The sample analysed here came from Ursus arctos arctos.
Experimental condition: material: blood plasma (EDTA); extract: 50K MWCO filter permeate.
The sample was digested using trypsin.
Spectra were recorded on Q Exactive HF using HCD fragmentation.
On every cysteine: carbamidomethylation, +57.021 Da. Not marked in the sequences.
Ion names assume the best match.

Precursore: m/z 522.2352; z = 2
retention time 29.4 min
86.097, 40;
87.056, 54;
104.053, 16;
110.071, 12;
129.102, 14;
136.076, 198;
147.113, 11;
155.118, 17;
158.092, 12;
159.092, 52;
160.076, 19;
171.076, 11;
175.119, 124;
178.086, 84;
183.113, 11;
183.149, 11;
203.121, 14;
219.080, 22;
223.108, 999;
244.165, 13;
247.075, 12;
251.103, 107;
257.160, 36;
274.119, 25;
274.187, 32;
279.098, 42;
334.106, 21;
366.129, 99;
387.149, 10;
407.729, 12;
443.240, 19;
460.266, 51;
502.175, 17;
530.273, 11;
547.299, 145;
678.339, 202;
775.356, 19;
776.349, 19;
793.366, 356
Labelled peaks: y1 (175.119) | y2 (274.187) | y3 (460.266) | y4 (547.299) | y5 (678.339) | y6 (793.366) | b2 (251.103) | b3 (366.129) | y1-NH3 (158.092) | y2-NH3 (257.160) | y3-NH3 (443.240) | y4-NH3 (530.273) | y6-H2O (775.356) | a2 (223.108) | internal MS (219.080) | internal DM (247.075) | internal SW (274.119) | internal YD (279.098) | internal DMS (334.106) | imm. M (104.053) | imm. Y (136.076) | imm. W (159.092)
Interpretation: SYDMSWVR 99%
Mods: none
Theoretical neutral mass: 1042.4542 Da
Precursor error: +1.6 ppm
Precursor neutral mass: 1042.456 Da
Specificity: one end was not made by the enzyme
Order not shown by the fragments: S1-Y2